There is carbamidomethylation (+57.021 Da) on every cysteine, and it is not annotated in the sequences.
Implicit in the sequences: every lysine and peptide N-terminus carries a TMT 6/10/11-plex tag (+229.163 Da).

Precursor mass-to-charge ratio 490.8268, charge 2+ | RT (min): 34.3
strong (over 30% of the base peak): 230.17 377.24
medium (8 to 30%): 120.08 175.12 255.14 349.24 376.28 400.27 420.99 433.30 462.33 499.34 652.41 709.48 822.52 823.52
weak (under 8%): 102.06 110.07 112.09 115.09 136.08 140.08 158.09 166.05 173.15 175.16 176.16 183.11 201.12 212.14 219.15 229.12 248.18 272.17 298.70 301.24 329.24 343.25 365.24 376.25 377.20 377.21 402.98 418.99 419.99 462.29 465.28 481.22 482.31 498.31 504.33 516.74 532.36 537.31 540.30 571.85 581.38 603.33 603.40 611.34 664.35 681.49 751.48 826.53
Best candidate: VAVPLPR
Confidence: very strong, 99%
Also possible: nothing close
Modifications: only the fixed ones | Calculated mass: 979.6381 Da | Bonds covered: 5 of 6 | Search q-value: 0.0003 | Neutral mass: 979.639 Da | Order not shown by the fragments: P4-L5
Annotated peaks:
ion	m/z
y1 +R	175.12
y2 +P	272.17
y4 +PL	482.31
y5 +V	581.38
y6 +A	652.41
b1 +V	329.24
b2 +A	400.27
b3 +V	499.34
b5 +PL	709.48
y1-NH3	158.09
y2-NH3	255.14
y4-NH3	465.28
a1	301.24
a5	681.49
immonium R-NH3	112.09
tag ion	230.17

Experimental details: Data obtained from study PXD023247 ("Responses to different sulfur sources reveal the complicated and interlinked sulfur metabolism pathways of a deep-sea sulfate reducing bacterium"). Taxonomy: Oceanidesulfovibrio marinus. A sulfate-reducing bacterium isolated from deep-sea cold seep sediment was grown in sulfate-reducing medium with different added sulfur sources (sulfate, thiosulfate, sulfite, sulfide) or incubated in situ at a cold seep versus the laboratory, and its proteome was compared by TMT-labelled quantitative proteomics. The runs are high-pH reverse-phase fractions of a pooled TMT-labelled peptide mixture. Recorded for this sample: run type: fraction series; strain: CS1; material: cells. Enzyme: trypsin. Acquisition details: instrument Q Exactive Plus, fragmentation HCD.